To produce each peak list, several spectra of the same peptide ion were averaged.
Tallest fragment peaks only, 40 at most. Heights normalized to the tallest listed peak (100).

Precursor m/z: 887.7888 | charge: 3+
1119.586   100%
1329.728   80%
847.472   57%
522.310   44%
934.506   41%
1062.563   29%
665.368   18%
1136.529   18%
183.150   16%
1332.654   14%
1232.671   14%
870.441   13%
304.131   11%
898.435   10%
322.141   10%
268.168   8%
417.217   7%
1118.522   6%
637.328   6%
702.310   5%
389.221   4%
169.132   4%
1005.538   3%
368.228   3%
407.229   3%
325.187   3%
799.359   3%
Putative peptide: YGTIPTSSSAGGGPVPLGGASPLDFISR (90%)
Chemical formula: C118H185N31O39
Calculated mass: 2660.3446 Da
Order taken from the database: Y1-T3, I4-G13, P14-V15, P22-L23, F25-R28
Interpreted peaks:
268.168	internal-PLG
304.131	b3-H2O
322.141	b3
325.187	internal-PLGG
417.217	b4-H2O
522.310	y4
637.328	y5
665.368	y13^2
847.472	y7
934.506	y8
1005.538	y9
1062.563	y10
1118.522	b13-H2O
1119.586	y11
1136.529	b13
1232.671	y12
1329.728	y13
1332.654	b15

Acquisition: Sample species: Zea mays. How were the ions fragmented? By CID.